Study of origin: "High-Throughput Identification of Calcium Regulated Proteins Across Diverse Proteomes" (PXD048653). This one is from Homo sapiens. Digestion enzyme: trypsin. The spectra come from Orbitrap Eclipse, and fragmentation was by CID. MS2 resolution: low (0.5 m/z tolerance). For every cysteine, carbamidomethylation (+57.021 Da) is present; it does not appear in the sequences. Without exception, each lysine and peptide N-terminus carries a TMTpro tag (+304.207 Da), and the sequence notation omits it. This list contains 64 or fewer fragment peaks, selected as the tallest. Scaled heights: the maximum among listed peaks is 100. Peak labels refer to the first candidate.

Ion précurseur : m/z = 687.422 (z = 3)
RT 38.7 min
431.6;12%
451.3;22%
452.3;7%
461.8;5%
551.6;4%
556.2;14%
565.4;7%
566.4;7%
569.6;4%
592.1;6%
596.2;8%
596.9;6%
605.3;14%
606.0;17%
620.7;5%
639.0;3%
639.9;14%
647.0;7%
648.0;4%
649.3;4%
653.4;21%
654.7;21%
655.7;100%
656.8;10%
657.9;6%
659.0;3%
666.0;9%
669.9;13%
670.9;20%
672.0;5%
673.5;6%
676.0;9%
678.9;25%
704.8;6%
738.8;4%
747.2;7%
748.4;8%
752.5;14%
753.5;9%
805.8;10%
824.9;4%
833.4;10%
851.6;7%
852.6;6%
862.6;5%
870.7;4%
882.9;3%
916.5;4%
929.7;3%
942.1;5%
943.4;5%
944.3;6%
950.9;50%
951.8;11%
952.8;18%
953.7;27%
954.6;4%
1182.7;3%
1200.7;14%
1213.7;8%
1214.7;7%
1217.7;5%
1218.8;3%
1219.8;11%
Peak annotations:
451.3	y1 +K
653.4	y3 +SD
752.5	y4 +V
950.9	y6 +VV
556.2	b5^2
805.8	b10^2
605.3	y9^2 or b6^2
452.3	y1 isotope
951.8	y6 isotope
Suggested sequence: KNASTVVVSDK (99%)
Modified residues: only the fixed ones; Monoisotopic mass: 2059.2459 Da; Bond coverage: 4 of 10; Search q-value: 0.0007; Protein: Serine/threonine-protein phosphatase 1 regulatory subunit 10 (PPP1R10, Q96QC0); Residues: 225-235; Measured neutral mass: 2059.244 Da; Order not shown by the fragments: K1-T5, S9-D10